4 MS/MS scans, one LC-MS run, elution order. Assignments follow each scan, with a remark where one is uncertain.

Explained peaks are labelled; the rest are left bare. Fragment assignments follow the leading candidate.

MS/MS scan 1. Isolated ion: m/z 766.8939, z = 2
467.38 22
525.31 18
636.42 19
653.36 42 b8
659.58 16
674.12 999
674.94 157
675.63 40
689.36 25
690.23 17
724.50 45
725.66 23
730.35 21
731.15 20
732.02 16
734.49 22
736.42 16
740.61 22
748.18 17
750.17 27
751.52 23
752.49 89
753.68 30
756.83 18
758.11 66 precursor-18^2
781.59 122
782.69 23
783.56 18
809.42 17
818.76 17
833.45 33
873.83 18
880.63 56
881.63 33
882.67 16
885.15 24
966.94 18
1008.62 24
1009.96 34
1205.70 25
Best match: GGTLGGIPGEPAVDHR
Est. probability: 60%
Other possibilities: something else, 40%

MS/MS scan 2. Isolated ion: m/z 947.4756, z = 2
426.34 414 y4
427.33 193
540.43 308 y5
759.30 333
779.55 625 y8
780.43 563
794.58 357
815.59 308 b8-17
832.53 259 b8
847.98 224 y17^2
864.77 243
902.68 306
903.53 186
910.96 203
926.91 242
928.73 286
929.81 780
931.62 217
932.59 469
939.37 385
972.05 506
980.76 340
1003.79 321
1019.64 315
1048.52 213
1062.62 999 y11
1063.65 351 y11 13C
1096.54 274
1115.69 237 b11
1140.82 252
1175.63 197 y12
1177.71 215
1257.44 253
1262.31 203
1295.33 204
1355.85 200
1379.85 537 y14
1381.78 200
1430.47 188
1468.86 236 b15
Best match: AQESVGFLDPAPAANPGPR
Est. probability: 90%

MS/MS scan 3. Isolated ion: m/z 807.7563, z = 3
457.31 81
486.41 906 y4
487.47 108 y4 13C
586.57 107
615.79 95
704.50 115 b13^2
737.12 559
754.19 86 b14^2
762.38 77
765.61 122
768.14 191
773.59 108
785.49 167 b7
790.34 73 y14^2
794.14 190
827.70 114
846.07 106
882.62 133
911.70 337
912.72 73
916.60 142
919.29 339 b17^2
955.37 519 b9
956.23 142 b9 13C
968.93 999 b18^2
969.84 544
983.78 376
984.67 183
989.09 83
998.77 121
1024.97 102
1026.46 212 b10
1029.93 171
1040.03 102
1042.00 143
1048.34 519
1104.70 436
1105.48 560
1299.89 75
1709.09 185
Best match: TALEQELGLAAYFVSNEVPLEK
Est. probability: 60%
Other possibilities: something else, 40%

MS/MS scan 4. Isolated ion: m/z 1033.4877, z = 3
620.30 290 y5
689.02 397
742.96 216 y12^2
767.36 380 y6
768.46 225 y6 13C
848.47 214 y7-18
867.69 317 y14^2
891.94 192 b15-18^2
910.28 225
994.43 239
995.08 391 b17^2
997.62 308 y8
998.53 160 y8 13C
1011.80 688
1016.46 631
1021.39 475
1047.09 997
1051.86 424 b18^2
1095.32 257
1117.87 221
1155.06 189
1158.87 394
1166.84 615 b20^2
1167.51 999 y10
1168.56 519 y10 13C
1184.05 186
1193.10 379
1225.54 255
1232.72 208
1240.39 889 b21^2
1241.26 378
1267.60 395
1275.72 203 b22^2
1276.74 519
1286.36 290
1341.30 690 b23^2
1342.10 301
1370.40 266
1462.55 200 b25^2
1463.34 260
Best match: NLHVDDQMAVIQYSWMGLMVFAMGWR
Est. probability: 90%

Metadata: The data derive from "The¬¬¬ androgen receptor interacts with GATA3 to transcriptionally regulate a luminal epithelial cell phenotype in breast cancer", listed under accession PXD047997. The sample was sourced from Homo sapiens. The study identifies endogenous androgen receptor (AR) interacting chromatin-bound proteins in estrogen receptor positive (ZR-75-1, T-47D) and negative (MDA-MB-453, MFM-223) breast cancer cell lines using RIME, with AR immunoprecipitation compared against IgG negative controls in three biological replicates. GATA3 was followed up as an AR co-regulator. Proteins were proteolysed with trypsin. The instrument was LTQ Orbitrap Velos, and the fragmentation method was CID. Fragment masses are of low resolution, good to about 0.5 m/z.